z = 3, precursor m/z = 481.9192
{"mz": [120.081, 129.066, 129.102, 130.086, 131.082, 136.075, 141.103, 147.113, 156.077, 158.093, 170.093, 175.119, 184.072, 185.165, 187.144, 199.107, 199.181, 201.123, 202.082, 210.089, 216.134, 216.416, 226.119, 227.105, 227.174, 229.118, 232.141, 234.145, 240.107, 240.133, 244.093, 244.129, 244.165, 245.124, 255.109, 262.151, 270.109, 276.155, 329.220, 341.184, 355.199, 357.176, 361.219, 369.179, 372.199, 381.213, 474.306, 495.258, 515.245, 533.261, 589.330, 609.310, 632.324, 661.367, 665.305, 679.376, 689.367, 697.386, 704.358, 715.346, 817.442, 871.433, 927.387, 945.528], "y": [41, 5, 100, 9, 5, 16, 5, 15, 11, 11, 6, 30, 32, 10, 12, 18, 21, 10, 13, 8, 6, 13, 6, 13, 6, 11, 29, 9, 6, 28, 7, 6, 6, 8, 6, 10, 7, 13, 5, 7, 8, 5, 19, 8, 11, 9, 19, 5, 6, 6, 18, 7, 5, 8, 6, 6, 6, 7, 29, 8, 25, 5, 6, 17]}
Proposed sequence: GGSAPEKIDDIVSR, tentative / GGSAPEKLDDIVSR, tentative
Mass alone cannot separate the I and L versions.
Marked peaks for the first candidate: y1 (175.119) | y2 (262.151) | y3 (361.219) | y4 (474.306) | y5 (589.330) | y6 (704.358) | y7 (817.442) | y8 (945.528) | b3 (202.082) | y1-NH3 (158.093) | y2-NH3 (245.124) | b3-H2O (184.072) | b4-H2O (255.109) | b11-H2O^2+ (533.261) | PEK internal (355.199)

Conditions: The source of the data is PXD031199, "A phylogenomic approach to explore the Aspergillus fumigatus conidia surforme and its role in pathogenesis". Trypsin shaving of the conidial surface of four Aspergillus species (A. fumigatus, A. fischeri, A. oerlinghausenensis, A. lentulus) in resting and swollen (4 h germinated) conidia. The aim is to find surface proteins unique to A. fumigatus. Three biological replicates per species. Sample details: material: conidial surface peptides (trypsin shaving); medium: potato dextrose agar. Digestion: trypsin. Measurements were performed with Q Exactive HF as the instrument.